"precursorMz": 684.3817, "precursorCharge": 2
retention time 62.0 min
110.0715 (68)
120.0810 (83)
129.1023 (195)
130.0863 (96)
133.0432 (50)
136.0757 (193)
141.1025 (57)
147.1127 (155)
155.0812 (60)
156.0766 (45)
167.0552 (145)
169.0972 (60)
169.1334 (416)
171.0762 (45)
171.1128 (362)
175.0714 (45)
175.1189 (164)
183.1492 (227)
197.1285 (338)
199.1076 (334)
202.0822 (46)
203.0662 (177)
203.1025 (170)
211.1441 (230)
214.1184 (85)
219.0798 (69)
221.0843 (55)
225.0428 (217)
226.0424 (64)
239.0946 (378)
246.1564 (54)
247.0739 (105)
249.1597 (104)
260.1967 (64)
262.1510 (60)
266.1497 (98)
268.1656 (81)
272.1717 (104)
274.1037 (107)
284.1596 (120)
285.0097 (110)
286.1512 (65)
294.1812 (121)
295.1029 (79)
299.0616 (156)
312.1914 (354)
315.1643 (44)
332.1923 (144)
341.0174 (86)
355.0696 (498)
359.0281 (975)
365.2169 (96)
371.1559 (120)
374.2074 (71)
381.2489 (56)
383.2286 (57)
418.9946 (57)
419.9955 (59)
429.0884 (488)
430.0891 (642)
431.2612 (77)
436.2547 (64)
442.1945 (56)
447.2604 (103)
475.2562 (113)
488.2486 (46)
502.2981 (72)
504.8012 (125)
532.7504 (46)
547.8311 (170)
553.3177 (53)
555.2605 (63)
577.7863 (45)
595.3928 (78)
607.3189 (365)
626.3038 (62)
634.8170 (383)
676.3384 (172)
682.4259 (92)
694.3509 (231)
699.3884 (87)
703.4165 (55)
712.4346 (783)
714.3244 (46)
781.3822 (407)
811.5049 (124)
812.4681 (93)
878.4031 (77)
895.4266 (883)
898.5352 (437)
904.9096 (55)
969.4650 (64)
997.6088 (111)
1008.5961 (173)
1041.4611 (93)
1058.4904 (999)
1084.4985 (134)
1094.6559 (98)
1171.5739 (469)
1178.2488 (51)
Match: SDAPVSVPLAVGQK (almost certain)
PTMs: none | Formula: C60H102N16O20 | Calculated mass: 1366.7456 Da | Error: +2.4 ppm | Backbone bonds with an ion: 10 of 13 | From protein: histidine--tRNA ligase (A0A0F7SLN7) | Position in protein: 84-97 | Taxon: Phaffia rhodozyma
What each peak is:
- 712.4346: y7
- 898.5352: y9
- 129.1023: y1-H2O
- 203.0662: b2
- 547.8311: y11++
- 147.1127: y1
- 332.1923: y3
- 811.5049: y8
- 371.1559: b4
- 997.6088: y10
- 274.1037: b3
- 1094.6559: y11
- 130.0863: y1-NH3
- 431.2612: y4
- 502.2981: y5
- 175.0714: a2
- 315.1643: y3-NH3
Likely interfering peptide: TPLYNSSPFTSR/2 at m/z 685.34, with y1 175.1189, b2 199.1076, y2 262.1510, b3 312.1914, b4 475.2562, y5 607.3189, y6 694.3509, y7 781.3822, y8 895.4266, y9 1058.4904, y10 1171.5739

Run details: The biological source of the sample is Phaffia rhodozyma. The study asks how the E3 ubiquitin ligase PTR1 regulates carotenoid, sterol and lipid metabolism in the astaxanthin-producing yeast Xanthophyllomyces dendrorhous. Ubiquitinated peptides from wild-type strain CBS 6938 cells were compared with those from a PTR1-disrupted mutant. Conditions of this sample: strain: CBS 6938; material: cells; time: 12 h culture; extract: K-ε-GG ubiquitin remnant peptide enrichment. The protease used was trypsin. How were the spectra acquired? On Q Exactive HF-X, using HCD.